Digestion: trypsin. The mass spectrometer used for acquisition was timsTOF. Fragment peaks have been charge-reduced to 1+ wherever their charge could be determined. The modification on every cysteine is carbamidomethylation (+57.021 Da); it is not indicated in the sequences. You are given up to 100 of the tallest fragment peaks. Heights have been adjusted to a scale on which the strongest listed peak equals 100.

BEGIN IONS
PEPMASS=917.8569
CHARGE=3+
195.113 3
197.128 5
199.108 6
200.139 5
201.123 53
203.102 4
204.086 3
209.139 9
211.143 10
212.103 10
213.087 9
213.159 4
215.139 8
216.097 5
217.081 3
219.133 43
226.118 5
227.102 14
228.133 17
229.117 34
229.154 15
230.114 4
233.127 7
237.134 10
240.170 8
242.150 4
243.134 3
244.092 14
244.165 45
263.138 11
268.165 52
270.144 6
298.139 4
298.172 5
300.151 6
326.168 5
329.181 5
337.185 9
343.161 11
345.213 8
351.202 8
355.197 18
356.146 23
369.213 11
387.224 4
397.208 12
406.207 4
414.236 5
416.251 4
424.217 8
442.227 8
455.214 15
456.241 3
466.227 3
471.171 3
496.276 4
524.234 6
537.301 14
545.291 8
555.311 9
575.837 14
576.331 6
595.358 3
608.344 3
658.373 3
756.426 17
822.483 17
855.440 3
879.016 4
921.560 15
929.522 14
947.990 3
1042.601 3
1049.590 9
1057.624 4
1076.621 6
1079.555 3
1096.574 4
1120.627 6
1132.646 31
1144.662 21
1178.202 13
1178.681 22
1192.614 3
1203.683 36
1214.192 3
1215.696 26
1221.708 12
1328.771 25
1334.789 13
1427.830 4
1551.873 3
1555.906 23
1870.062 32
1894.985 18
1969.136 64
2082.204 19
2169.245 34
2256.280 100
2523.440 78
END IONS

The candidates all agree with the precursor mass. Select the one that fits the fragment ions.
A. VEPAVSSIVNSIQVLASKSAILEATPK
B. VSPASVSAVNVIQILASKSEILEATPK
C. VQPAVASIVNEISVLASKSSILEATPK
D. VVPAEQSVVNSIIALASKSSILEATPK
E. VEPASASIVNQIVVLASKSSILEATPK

The answer is VEPAVSSIVNSIQVLASKSAILEATPK, option A.

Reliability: very strong
Peaks accounted for:
m/z 199.108: int. TP
m/z 200.139: int. QV-CO
m/z 201.123: a2+
m/z 213.159: int. IV
m/z 215.139: int. LE-CO
m/z 227.102: int. EP
m/z 228.133: int. QV
m/z 229.117: b2+
m/z 242.150: int. IQ
m/z 243.134: int. LE
m/z 244.165: y2+
m/z 268.165: int. PAV
m/z 270.144: int. ATP
m/z 298.139: int. EPA
m/z 298.172: a3+
m/z 326.168: b3+
m/z 329.181: int. SIQ
m/z 345.213: y3+
m/z 355.197: int. PAVS
m/z 369.213: a4+
m/z 387.224: int. VSSI
m/z 397.208: b4+
m/z 414.236: int. SIVN
m/z 416.251: y4+
m/z 442.227: int. PAVSS
m/z 496.276: b5+
m/z 545.291: y5+
m/z 555.311: int. PAVSSI
m/z 608.344: y12++
m/z 658.373: y6+
m/z 929.522: y9+
m/z 1057.624: y10+
m/z 1076.621: y21-NH3++
m/z 1144.662: y11+
m/z 1215.696: y12+
m/z 1328.771: y13+
m/z 1427.830: y14+
m/z 1555.906: y15+
m/z 1870.062: y18+
m/z 1969.136: y19+
m/z 2082.204: y20+
m/z 2169.245: y21+
m/z 2256.280: y22+
m/z 2523.440: y25+